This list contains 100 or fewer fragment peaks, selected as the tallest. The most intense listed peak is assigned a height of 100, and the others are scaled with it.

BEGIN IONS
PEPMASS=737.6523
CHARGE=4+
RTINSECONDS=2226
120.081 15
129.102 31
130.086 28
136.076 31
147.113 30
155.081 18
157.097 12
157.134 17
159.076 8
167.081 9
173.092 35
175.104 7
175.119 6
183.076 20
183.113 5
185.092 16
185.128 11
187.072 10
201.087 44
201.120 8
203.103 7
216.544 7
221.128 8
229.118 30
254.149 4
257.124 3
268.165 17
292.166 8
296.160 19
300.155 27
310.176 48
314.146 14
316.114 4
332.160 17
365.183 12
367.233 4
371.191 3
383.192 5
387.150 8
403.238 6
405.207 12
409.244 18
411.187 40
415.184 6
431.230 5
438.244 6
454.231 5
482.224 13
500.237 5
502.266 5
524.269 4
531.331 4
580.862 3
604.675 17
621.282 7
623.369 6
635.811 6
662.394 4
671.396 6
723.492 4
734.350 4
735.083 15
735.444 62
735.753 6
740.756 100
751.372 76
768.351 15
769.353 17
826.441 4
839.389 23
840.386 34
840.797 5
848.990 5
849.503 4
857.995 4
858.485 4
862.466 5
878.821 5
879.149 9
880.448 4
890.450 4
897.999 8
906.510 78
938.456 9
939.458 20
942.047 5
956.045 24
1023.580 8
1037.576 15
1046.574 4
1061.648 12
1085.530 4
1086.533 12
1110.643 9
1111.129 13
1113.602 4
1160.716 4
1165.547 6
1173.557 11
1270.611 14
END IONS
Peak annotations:
m/z 147.11: y1
m/z 310.18: y2
m/z 409.24: y3
m/z 524.27: y4
m/z 862.47: y7
m/z 671.40: y11^2
m/z 735.44: y12^2
m/z 740.76: y19^3
m/z 878.82: y23^3
m/z 201.09: b2
m/z 500.24: b5
m/z 129.10: y1-18
m/z 130.09: y1-17
m/z 292.17: y2-18
m/z 662.39: y11-18^2
m/z 183.08: b2-18
m/z 296.16: b3-18
m/z 411.19: b4-18
m/z 482.22: b5-18
m/z 173.09: a2
m/z 300.16: internal AID
m/z 371.19: internal AIDA
m/z 415.18: internal DAID
m/z 438.24: internal PPSR
m/z 454.23: internal PLQD
m/z 136.08: imm(Y)
m/z 879.15: y23^3 M+1
Candidates:
1. EAIDAIDPPSRPTDKPLRLPLQDVYK (90%)
Mass error: -0.5 ppm | Residues the ladder does not order: E1-A2, D4-A5, I6-D7, P8-D14, P16-L19, P20-Q22

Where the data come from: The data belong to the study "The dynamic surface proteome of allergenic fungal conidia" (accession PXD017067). Sample conditions: organism: Alternaria alternata; material: resting conidia. Proteins were cut into peptides with trypsin. Spectrometer: Q Exactive.